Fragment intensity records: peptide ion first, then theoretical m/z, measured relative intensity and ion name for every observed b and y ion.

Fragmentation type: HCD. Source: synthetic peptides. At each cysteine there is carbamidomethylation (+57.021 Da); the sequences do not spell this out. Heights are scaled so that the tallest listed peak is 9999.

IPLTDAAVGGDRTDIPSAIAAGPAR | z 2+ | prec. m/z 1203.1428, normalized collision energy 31
	698.389, 2856 [y14++]
	910.510, 1428 [y10]
	933.495, 9999 [y20++]
	1023.595, 4284 [y11]
	1382.691, 4284 [b14]

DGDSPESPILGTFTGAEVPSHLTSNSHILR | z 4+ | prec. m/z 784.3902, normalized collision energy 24
	173.056, 600 [b2]
	175.119, 200 [y1]
	288.083, 1999 [b3]
	313.193, 200 [y5++]
	375.115, 3999 [b4]
	454.581, 200 [y12+++]
	472.167, 300 [b5]
	573.304, 300 [y16+++]
	589.325, 200 [y10++]
	601.210, 700 [b6]
	606.987, 1600 [y17+++]
	656.010, 1300 [y18+++]
	681.368, 5400 [y12++]
	688.242, 1400 [b7]
	689.692, 300 [y19+++]
	708.699, 700 [y20+++]
	730.902, 2199 [y13++]
	746.394, 800 [y21+++]
	795.423, 3200 [y14++]
	816.440, 3200 [y23+++]
	830.942, 2900 [y15++]
	845.450, 1100 [y24+++]
	859.453, 9999 [y16++]
	898.379, 1700 [b9]
	909.977, 6801 [y17++]
	920.815, 6401 [y26+++]
	949.826, 700 [y27+++]
	983.511, 2700 [y18++]
	1011.463, 1200 [b10]
	1034.035, 700 [y19++]
	1062.545, 2600 [y20++]
	1068.484, 700 [b11]
	1119.087, 600 [y21++]
	1169.532, 1000 [b12]
	1224.156, 200 [y23++]
	1316.600, 300 [b13]
	1361.728, 900 [y12]

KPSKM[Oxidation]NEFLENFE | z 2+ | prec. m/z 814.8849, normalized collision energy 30
	148.060, 2199 [y1]
	226.155, 2500 [b2]
	295.129, 9701 [y2]
	313.187, 1000 [b3]
	409.172, 1899 [y3]
	416.205, 400 [b7++]
	441.282, 800 [b4]
	489.739, 1500 [b8++]
	546.281, 2500 [b9++]
	610.803, 4299 [b10++]
	651.298, 1000 [y5]
	667.824, 9999 [b11++]
	702.360, 700 [b6]
	741.358, 4699 [b12++]
	750.837, 800 [y12++]
	798.367, 400 [y6]
	831.403, 1800 [b7]
	978.471, 2400 [b8]
	1091.555, 2900 [b9]
	1220.598, 2600 [b10]
	1334.641, 1600 [b11]

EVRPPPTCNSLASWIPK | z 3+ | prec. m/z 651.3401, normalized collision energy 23
	147.113, 2856 [y1]
	229.118, 536 [b2]
	244.166, 8749 [y2]
	290.166, 714 [b5++]
	357.250, 1071 [y3]
	385.219, 5356 [b3]
	389.216, 536 [b7++]
	526.253, 1608 [b9++]
	543.329, 536 [y4]
	569.769, 5712 [b10++]
	588.298, 1428 [y10++]
	626.311, 3750 [b11++]
	630.361, 4643 [y5]
	661.830, 1250 [b12++]
	701.398, 9999 [y6]
	705.346, 893 [b13++]
	777.425, 3215 [b7]
	784.401, 3928 [y14++]
	798.385, 1964 [b14++]
	814.482, 3571 [y7]
	854.927, 1608 [b15++]
	862.451, 1964 [y15++]
	901.514, 2500 [y8]
	937.456, 714 [b8]
	1015.557, 1964 [y9]
	1175.588, 714 [y10]